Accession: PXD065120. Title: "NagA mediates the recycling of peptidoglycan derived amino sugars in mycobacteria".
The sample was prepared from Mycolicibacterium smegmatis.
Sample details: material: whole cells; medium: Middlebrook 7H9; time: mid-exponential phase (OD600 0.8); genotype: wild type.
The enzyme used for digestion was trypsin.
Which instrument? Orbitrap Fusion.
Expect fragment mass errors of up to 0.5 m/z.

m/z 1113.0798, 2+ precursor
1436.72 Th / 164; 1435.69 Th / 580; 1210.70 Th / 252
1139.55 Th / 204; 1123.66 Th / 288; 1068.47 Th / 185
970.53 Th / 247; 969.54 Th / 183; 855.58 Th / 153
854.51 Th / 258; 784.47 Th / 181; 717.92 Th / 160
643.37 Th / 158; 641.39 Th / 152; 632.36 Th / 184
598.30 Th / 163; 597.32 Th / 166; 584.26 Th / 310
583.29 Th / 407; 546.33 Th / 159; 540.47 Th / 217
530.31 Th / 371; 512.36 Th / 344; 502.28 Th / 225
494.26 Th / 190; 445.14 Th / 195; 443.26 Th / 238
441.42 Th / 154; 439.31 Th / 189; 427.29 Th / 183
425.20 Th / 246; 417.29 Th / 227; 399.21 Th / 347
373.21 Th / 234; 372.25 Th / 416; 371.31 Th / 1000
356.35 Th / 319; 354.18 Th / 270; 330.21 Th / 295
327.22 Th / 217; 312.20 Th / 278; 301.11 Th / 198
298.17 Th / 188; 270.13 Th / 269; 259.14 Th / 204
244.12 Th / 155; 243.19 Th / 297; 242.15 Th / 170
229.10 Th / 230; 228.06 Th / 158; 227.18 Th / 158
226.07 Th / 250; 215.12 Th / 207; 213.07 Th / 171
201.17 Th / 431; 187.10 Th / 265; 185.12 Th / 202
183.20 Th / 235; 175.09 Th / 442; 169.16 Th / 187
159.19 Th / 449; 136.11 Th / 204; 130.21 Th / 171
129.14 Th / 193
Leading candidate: LSSLELFPQSPLMTLETYR
Est. probability: 0.98
Modifications: none; Elemental formula: C101H161N23O31S; Precursor error: +0.0 ppm; Matched intensity: 27%; Cleavages seen: 9 of 18; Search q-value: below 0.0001; Observed mass: 2224.145 Da; Order not fixed by the main ion series: L1-S2, L4-E5, P8-Q9, P11-E16, T17-Y18
Marked peaks: 136.11 -> imm. Y; 175.09 -> y(1); 183.20 -> b(2)-H2O; 201.17 -> b(2); 270.13 -> b(3)-H2O; 439.31 -> y(3); 502.28 -> a(5); 512.36 -> b(5)-H2O; 530.31 -> b(5); 643.37 -> b(6); 969.54 -> y(16)^2; 1123.66 -> y(9); 1210.70 -> y(10); 1435.69 -> y(12); 1436.72 -> y(12) M+1